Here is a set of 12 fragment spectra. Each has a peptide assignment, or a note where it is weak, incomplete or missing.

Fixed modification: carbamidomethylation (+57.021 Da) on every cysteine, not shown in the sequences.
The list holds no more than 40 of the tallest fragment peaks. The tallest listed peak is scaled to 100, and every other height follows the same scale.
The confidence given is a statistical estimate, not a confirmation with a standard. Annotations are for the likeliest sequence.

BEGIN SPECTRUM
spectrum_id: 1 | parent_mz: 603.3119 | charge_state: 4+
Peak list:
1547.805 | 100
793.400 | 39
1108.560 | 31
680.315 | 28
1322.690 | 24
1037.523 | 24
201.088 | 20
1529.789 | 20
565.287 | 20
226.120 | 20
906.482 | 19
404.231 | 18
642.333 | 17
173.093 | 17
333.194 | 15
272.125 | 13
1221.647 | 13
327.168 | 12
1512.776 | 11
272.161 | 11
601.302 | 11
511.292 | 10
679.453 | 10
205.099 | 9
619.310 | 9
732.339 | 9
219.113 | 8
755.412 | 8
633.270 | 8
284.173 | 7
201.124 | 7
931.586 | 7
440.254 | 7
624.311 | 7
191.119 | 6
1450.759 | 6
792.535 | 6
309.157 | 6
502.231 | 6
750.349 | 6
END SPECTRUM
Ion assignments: y2 +HK = 284.173 | y5 +GSH = 565.287 | y6 +D = 680.315 | y7 +I = 793.400 | y8 +I = 906.482 | y9 +M = 1037.523 | y10 +A = 1108.560 | y11 +L = 1221.647 | y12 +T = 1322.690 | y13 +Q = 1450.759 | y14 +P = 1547.805 | b2 +AE = 201.088 | b3 +A = 272.125 | b6 +FVT = 619.310 | b7 +M = 750.349 | y14-H2O = 1529.789 | b6-H2O = 601.302 | b7-H2O = 732.339 | a2 = 173.093 | AF-CO internal = 191.119 | VT internal = 201.124 | AF internal = 219.113 | PQ internal = 226.120 | PQT-H2O internal = 309.157 | PQT internal = 327.168 | LPQT internal = 440.254 | PQTLA internal = 511.292 | PQTLAM internal = 642.333
Interpretation: AEAFVTMLPQTLAMIIDGSHHK
How sure: 99%
Taxon: Enterobacter cloacae

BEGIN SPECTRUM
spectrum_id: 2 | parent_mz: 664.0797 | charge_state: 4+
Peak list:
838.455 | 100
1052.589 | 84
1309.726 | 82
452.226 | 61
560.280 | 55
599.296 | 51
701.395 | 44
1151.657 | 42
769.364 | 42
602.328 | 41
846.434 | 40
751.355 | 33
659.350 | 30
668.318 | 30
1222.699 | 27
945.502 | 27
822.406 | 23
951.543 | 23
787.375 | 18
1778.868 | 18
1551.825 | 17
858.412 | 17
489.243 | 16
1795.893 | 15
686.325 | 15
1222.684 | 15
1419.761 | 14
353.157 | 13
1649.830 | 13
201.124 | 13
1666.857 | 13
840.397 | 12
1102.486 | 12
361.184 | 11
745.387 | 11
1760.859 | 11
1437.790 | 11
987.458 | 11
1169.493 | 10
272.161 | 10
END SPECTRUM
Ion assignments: y3 +GER = 361.184 | y4 +Q = 489.243 | y5 +I = 602.328 | y6 +V = 701.395 | y7 +H = 838.455 | y8 +I = 951.543 | y9 +T = 1052.589 | y10 +V = 1151.657 | y11 +A = 1222.684 | y12 +S = 1309.726 | y13 +Q = 1437.790 | y14 +N = 1551.825 | y15 +D = 1666.857 | y16 +E = 1795.893 | b3 +HSQ = 353.157 | b4 +V = 452.226 | b5 +F = 599.296 | b6 +S = 686.325 | b7 +T = 787.375 | b8 +A = 858.412 | b9 +E = 987.458 | b10 +D = 1102.486 | y15-NH3 = 1649.830 | y16-NH3 = 1778.868 | b6-H2O = 668.318 | b7-H2O = 769.364 | b8-H2O = 840.397 | VT internal = 201.124 | AVT internal = 272.161
Interpretation: HSQVFSTAEDNQSAVTIHVIQGER
How sure: 55%
Runners-up: HSQVFSTAEDNQSAVTIHVLQGER (confidence 45%)
I/L variants: identical fragment masses.

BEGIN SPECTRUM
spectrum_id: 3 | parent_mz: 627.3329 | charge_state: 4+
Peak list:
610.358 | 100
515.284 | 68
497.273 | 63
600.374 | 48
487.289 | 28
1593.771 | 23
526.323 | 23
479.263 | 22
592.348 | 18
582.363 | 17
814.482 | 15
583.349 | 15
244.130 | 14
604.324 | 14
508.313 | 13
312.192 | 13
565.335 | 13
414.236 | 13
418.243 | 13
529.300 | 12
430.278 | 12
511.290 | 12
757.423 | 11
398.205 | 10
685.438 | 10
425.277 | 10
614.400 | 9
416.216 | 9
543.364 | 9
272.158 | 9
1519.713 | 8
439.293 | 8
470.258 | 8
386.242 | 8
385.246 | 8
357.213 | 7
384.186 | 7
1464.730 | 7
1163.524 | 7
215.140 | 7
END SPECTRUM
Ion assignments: y4 = 430.278 | y5 +I = 543.364 | y6 +A = 614.400 | y7 +A = 685.438 | y8 +E = 814.482 | b13 = 1464.730 | b14 +E = 1593.771
Interpretation: HVICEKPLASNSQEVEAAIALAR
How sure: 90%
Taxon: Enterobacter cloacae

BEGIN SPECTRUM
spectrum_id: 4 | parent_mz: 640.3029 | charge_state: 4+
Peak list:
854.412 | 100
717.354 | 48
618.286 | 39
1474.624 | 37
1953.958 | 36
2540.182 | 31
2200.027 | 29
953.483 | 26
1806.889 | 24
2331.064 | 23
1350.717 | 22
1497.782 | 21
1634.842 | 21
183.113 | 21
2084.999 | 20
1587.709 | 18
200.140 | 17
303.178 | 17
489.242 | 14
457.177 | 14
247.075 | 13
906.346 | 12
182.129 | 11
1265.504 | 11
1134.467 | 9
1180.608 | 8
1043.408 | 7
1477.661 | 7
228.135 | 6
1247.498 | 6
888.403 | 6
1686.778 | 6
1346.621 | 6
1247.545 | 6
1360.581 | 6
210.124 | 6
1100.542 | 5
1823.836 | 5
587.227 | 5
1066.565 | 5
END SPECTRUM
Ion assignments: y2 +QR = 303.178 | y4 +GE = 489.242 | y5 +E = 618.286 | y6 +V = 717.354 | y7 +H = 854.412 | y8 +V = 953.483 | y9 +I = 1066.565 | y10 +N = 1180.608 | y12 +GL = 1350.717 | y13 +F = 1497.782 | y14 +H = 1634.842 | y16 +GD = 1806.889 | y17 +F = 1953.958 | y18 +M = 2084.999 | y19 +D = 2200.027 | y20 +M = 2331.064 | b2 +QV = 228.135 | b11 = 1265.504 | b2-H2O = 210.124 | b4-NH3 = 457.177 | b5-H2O = 587.227 | b8-H2O = 906.346 | b9-H2O = 1043.408 | b11-H2O = 1247.498 | b12-H2O = 1360.581 | b13-H2O = 1474.624 | b14-H2O = 1587.709 | b15-H2O = 1686.778 | b16-H2O = 1823.836 | a2 = 200.140 | MD internal = 247.075
Interpretation: QVMDMFGDHFGLNIVHVEGEQR
How sure: 99%
Taxon: Enterobacter cloacae

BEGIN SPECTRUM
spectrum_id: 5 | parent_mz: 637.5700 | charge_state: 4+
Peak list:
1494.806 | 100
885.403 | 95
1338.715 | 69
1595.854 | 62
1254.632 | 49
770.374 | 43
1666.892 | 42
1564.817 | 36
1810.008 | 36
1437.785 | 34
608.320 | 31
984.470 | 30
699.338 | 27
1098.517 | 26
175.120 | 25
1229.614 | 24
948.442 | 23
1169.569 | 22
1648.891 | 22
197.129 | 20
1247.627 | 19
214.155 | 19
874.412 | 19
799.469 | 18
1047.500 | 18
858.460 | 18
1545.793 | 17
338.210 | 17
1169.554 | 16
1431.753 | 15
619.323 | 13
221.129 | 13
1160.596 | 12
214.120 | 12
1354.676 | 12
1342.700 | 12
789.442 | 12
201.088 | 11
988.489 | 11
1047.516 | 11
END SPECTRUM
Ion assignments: y1 +R = 175.120 | y5 = 699.338 | y6 +A = 770.374 | y7 +D = 885.403 | y8 +V = 984.470 | y9 +N = 1098.517 | y10 +A = 1169.554 | b3-NH3 = 338.210 | b8-H2O = 948.442 | b9-H2O = 1047.500 | b10-H2O = 1160.596 | b11-H2O = 1247.627 | b13-H2O = 1431.753 | b14-H2O = 1545.793 | a2 = 214.155
Interpretation: QLLAQCDHVLSIANVDANCHIR
How sure: 90%

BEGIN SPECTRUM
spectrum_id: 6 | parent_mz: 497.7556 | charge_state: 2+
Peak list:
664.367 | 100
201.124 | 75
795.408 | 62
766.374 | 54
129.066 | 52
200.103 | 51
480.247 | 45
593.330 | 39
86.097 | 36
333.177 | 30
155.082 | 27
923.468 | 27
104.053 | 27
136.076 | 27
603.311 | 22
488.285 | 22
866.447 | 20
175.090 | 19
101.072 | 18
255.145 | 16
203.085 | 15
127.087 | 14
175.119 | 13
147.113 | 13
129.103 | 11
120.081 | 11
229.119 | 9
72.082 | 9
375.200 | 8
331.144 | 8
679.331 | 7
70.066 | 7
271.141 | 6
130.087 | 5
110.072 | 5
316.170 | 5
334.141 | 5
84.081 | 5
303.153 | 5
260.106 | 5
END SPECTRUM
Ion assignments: y1 +K = 147.113 | y3 +GE = 333.177 | y4 +F = 480.247 | y5 +L = 593.330 | y6 +A = 664.367 | y7 +M = 795.408 | y8 +A = 866.447 | y9 +G = 923.468 | b2 +AG = 129.066 | b3 +A = 200.103 | b4 +M = 331.144 | y1-H2O = 129.103 | y1-NH3 = 130.087 | a2 = 101.072 | AM-CO internal = 175.090 | AM internal = 203.085 | GAM internal = 260.106 | MAL internal = 316.170 | FGE internal = 334.141 | imm. K-NH3 = 84.081 | imm. L/I = 86.097 | imm. M = 104.053 | imm. F = 120.081
Interpretation: AGAMALFGEK
How sure: 99%
Taxon: Enterobacter cloacae

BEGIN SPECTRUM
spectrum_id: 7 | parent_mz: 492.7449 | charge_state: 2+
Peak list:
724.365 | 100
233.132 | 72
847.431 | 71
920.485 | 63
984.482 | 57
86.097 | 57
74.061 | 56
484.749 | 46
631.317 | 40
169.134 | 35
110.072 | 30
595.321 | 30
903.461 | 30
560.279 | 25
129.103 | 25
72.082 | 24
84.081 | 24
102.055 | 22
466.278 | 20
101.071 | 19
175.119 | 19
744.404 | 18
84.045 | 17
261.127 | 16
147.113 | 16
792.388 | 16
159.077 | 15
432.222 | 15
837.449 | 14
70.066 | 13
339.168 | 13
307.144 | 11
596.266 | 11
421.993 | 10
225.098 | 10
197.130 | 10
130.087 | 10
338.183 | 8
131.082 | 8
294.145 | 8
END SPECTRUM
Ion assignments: y1 +K = 147.113 | y3 +YR = 466.278 | y4 +E = 595.321 | y5 +E = 724.365 | y6 +L = 837.449 | b2 +M[+15.9949]L = 261.127 | y1-H2O = 129.103 | y1-NH3 = 130.087 | b2-CH4SO = 197.130 | a2 = 233.132 | precursor = 984.482 | imm. E-H2O = 84.045 | imm. K-NH3 = 84.081 | imm. L/I = 86.097 | imm. E = 102.055
Interpretation: M[+15.9949]LEEYRK
How sure: 99%

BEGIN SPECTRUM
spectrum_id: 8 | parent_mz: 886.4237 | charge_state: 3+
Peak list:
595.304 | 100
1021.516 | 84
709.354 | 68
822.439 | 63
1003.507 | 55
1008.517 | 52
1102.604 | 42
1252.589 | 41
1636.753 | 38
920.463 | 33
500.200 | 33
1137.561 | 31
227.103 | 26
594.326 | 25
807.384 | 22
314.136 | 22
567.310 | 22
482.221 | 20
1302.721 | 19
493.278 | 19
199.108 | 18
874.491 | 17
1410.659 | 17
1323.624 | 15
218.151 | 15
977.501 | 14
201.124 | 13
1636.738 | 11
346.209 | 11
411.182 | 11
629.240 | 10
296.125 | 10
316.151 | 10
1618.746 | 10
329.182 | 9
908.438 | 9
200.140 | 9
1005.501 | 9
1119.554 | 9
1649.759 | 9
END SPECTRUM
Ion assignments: y2 +AK = 218.151 | y3 +Q = 346.209 | y4 +F = 493.278 | y5 +T = 594.326 | y6 +D = 709.354 | y7 +L = 822.439 | y8 +W = 1008.517 | y9 +E = 1137.561 | y10 +D = 1252.589 | y11 +A = 1323.624 | y12 +S = 1410.659 | y14 +PE = 1636.753 | b4 = 482.221 | b5 +L = 595.304 | b7 +PD = 807.384 | b8 +L = 920.463 | b9 +T = 1021.516 | b15 = 1649.759 | y2-H2O = 200.140 | y2-NH3 = 201.124 | y3-NH3 = 329.182 | y9-H2O = 1119.554 | y14-H2O = 1618.746 | b9-H2O = 1003.507 | a5 = 567.310 | TP internal = 199.108 | PE internal = 227.103 | PES-H2O internal = 296.125 | PES internal = 314.136 | LCH internal = 411.182 | PESAD internal = 500.200 | PESADE internal = 629.240
Interpretation: ALCHLPDLTPESADEWLDTFQAK
How sure: 99%
Taxon: Enterobacter cloacae

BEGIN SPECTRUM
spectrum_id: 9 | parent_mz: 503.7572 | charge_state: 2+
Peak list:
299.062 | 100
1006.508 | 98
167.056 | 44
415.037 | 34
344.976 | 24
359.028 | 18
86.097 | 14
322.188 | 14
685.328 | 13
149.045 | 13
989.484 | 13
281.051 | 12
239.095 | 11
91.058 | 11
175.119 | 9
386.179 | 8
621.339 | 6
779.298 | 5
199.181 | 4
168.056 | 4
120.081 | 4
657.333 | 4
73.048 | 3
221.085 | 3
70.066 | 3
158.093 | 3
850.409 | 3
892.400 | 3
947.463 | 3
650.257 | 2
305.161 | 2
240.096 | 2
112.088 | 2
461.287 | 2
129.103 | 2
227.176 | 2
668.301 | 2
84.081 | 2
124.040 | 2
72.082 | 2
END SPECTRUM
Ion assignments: y1 +R = 175.119 | y2 +F = 322.188 | y5 +LGE = 621.339 | y8 +GGD = 850.409 | b4 = 386.179 | b7 +LGE = 685.328 | y1-NH3 = 158.093 | y2-NH3 = 305.161 | b7-NH3 = 668.301 | a7 = 657.333 | precursor = 1006.508 | imm. L/I = 86.097 | imm. R-NH3 = 112.088 | imm. F = 120.081
Interpretation: RGGDLGEFR
How sure: 99%

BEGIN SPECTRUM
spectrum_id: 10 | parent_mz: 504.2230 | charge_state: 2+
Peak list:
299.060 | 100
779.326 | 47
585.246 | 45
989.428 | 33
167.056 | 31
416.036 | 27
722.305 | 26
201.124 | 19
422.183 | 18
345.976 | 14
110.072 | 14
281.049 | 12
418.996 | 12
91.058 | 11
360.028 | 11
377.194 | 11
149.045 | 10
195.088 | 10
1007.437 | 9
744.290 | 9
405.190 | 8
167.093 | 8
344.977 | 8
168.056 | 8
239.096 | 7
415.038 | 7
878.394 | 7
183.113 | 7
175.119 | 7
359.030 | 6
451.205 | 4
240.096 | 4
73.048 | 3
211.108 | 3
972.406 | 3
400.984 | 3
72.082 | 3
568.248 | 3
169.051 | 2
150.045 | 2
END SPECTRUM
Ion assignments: y1 +R = 175.119 | y3 +SC = 422.183 | y4 +Y = 585.246 | y5 +H = 722.305 | y6 +G = 779.326 | y7 +V = 878.394 | b2-H2O = 211.108 | b4-H2O = 405.190 | b5-H2O = 568.248 | a2 = 201.124 | precursor = 1007.437 | imm. V = 72.082 | imm. H = 110.072
Interpretation: EVGHYSCR
How sure: 99%

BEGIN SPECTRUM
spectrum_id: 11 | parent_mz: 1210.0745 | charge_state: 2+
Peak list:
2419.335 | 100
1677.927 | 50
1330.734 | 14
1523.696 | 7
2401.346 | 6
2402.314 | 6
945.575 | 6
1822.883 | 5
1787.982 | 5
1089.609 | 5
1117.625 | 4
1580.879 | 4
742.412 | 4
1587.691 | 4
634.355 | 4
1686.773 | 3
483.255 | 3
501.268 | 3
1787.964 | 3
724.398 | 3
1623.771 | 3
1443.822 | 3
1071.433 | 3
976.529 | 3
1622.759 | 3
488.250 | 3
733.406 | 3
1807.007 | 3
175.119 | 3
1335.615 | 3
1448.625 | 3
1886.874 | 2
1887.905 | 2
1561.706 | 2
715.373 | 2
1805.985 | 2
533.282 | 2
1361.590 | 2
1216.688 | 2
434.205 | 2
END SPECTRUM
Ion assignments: y1 +R = 175.119 | y8 = 1071.433 | y13 = 1587.691 | y14 +V = 1686.773 | y16 +SI = 1886.874 | b4 = 434.205 | b5 +V = 533.282 | y11-CH4SO = 1335.615 | y13-CH4SO = 1523.696 | y14-CH4SO = 1622.759 | y16-CH4SO = 1822.883 | b7-H2O = 715.373 | b15-NH3 = 1623.771
Interpretation: YAAQVSIVTSSLQYENDDLM[+15.9949]R
How sure: 90%

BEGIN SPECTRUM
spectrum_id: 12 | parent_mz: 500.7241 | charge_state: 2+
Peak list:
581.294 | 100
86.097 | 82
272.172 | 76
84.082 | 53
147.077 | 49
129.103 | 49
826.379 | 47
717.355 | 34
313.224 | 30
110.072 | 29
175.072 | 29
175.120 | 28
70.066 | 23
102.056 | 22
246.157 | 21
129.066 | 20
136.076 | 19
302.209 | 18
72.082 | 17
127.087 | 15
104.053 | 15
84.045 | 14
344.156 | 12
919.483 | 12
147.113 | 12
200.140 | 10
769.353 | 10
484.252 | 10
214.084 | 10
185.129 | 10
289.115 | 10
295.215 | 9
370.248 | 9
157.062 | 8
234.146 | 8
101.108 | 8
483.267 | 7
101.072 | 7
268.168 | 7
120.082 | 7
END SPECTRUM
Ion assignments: y1 +K = 147.113 | y2 +S = 234.146 | y5 +PSY = 581.294 | y7 +GM = 769.353 | y8 +G = 826.379 | b2 +SS = 175.072 | b4 +GG = 289.115 | y1-H2O = 129.103 | b2-H2O = 157.062 | b3-H2O = 214.084 | a2 = 147.077 | imm. P = 70.066 | imm. K-NH3 = 84.082 | imm. K = 101.108 | imm. M = 104.053 | imm. Y = 136.076
Interpretation: SSGGMPSYSK
How sure: 99%

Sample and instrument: Organism of origin: Enterobacter cloacae. Protein cleavage by trypsin. Tandem mass spectra were obtained on Q Exactive Plus. Processing: isotope clusters collapsed and converted to charge 1; other peaks left as measured.